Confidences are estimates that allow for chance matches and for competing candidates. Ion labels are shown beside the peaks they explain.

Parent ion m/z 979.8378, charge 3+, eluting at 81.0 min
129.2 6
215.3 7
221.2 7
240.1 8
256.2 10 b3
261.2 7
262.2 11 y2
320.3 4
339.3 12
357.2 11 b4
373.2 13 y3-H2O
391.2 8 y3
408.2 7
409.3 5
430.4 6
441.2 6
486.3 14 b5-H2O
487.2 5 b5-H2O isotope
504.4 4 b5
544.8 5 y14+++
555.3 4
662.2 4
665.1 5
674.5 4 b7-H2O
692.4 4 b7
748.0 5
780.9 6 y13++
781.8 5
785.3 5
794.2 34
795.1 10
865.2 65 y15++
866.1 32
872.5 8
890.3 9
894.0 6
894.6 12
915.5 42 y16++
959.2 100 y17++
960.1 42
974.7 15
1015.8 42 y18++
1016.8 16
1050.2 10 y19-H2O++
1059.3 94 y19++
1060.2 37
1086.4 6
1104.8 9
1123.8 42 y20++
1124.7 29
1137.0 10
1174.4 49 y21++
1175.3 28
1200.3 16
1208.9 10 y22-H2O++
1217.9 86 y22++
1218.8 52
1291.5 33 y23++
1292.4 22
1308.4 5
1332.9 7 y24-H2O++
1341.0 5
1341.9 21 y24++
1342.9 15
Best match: AAITFSTESLSTPAPQVFLQATREESR [99%]
Modified residues: none
Calculated monoisotopic mass: 2936.4880 Da
Bonds covered: 14 of 26
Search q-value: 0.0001
Source protein: Metabotropic glycine receptor (Gpr158, Q8C419)
Protein's organism: Mus musculus
Neutral mass: 2936.492 Da
Residues the ladder does not order: A1-I3, P15-E24, S26-R27

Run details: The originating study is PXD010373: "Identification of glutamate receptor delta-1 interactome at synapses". This sample is of Mus musculus origin. Synaptic membranes from P15 brains; IP with anti-GluD1 or rabbit IgG cross-linked to protein G magnetic beads; on-bead trypsin/LysC digestion, C18 StageTip; nanoLC C18 50 cm, 100 min gradient; Orbitrap Fusion, HCD, ion trap MS/MS. Sample details: strain: Swiss; material: brain synaptic membrane fraction; time: postnatal day 15; extract: immunoprecipitation, on-bead tryptic digest. The digest was prepared with trypsin. How were the spectra acquired? On Orbitrap Fusion Lumos, using HCD. Fragment masses are of low resolution, good to about 0.5 m/z.